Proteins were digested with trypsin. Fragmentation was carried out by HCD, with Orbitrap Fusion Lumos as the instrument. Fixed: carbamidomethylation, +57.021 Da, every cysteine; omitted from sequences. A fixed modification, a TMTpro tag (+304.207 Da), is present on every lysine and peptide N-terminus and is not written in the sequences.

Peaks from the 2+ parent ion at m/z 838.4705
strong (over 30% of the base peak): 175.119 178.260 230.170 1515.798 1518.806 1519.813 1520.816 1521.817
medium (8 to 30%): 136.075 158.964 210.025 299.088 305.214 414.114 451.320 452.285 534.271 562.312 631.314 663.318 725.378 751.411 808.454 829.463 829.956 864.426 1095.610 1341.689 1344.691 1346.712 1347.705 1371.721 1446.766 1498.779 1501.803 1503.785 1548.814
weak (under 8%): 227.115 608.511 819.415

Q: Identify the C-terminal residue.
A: R, that is, arginine.

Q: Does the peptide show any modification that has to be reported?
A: No reportable modification.

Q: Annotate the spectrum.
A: 175.119 (y1), 1501.803 (b7), 829.956 (p-NH3++), 305.214 (cleaved tag), 534.271 (y4), 1095.610 (y6), 452.285 (b1), 663.318 (y5), 751.411 (b7++), 829.463 (p-H2O++)

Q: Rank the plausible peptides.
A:
- FEKEMIDR [high]

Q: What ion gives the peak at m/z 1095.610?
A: m/z 1095.610 is assigned as y6, that is, the last 6 residues (KEMIDR), charge 1+.